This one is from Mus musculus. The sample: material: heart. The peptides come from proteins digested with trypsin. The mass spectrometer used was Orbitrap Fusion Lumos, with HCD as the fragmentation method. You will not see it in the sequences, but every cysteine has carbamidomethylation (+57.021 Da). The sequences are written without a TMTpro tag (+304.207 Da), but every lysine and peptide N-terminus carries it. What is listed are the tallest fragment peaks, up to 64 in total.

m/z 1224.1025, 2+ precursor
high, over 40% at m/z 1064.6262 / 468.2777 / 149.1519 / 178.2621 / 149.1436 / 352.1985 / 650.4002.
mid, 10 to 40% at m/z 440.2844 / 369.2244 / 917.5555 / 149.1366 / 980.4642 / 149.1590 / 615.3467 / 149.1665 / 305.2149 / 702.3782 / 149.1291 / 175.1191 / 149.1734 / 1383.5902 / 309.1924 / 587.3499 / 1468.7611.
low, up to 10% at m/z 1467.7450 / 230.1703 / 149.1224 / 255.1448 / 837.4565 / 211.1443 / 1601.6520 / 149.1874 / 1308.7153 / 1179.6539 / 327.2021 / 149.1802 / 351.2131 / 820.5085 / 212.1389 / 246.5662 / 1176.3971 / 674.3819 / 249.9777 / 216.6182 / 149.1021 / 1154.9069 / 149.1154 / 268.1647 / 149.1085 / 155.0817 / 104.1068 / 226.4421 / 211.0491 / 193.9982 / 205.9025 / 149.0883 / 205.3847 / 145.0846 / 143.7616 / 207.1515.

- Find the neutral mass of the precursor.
  2446.190 Da, the result of (m/z minus 1.00728) times 2.

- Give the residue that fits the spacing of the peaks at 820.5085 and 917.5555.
  Peak-to-peak difference 97.0470; matches proline (P), residue mass 97.0528.

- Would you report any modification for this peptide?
  No, nothing to report.

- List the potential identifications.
  1) YFSYDCGADFPGIPLAPPR | 0.99

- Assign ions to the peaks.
  y(10) (1064.6262) | b(1) (468.2777) | y(3)-NH3 (352.1985) | y(6) (650.4002) | a(1) (440.2844) | y(3) (369.2244) | y(9) (917.5555) | b(5) (980.4642) | b(2) (615.3467) | cleaved tag (305.2149) | b(3) (702.3782) | y(1) (175.1191) | b(9) (1383.5902) | a(2) (587.3499) | y(14) (1467.7450) | y(2)-NH3 (255.1448) | internal IP (211.1443) | y(11) (1179.6539) | y(3)-H2O (351.2131) | y(8) (820.5085) | a(3) (674.3819) | internal PGI (268.1647) | internal PG (155.0817)

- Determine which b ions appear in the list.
  b1, b2, b3, b5 and b9.

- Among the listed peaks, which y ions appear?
  y1, y3, y6, y8, y9, y10, y11 and y14.

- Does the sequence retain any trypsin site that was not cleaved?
  No.

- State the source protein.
  Laminin subunit beta-2 (Lamb2, Q61292), residues 180 to 198.